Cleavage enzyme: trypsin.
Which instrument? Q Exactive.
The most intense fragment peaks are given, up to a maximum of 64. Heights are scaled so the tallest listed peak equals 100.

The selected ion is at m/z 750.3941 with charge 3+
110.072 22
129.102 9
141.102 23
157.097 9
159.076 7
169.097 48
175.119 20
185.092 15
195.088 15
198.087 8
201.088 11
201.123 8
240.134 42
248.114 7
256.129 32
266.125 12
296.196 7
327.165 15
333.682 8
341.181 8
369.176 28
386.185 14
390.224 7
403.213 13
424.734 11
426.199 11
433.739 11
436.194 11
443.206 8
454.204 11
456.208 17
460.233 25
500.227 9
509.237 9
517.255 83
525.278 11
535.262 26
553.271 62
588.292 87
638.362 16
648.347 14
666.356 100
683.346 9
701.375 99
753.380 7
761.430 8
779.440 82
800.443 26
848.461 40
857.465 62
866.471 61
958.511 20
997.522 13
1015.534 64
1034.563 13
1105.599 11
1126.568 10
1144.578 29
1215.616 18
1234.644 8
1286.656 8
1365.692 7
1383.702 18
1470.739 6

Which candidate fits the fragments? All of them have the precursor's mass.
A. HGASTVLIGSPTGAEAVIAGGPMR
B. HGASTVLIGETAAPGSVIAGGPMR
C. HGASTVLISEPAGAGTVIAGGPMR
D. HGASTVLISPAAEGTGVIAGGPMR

D. Match counts for b and y ions: 16 for A, 16 for B, 20 for C and 28 for D.

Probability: 99%
Peak labels:
y1: 175.119
y3: 403.213
y4: 460.233
y5: 517.255
y6: 588.292
y7: 701.375
y8: 800.443
y9: 857.465
y10: 958.511
y11: 1015.534
y12: 1144.578
y13: 1215.616
y14: 1286.656
y15: 1383.702
y16: 1470.739
b2: 195.088
b3: 266.125
b5: 454.204
b6: 553.271
b7: 666.356
b7^2: 333.682
b8: 779.440
b8^2: 390.224
b9: 866.471
b9^2: 433.739
b11: 1034.563
b12: 1105.599
b13: 1234.644
y3-NH3: 386.185
y4-NH3: 443.206
y5-NH3: 500.227
y11-H2O: 997.522
y12-H2O: 1126.568
y15-H2O: 1365.692
y15-H2O^2: 683.346
b3-H2O: 248.114
b5-H2O: 436.194
b6-H2O: 535.262
b7-H2O: 648.347
b8-H2O: 761.430
b9-H2O: 848.461
b9-H2O^2: 424.734
a6: 525.278
a7: 638.362
int. GV-CO: 129.102
int. PA-CO: 141.102
int. GV: 157.097
int. AS: 159.076
int. PA: 169.097
int. SP: 185.092
int. AE: 201.088
int. TV: 201.123
int. PAA: 240.134
int. SPA: 256.129
int. SPAA: 327.165
int. PAAE: 369.176
int. PAAEG: 426.199
Imm-H: 110.072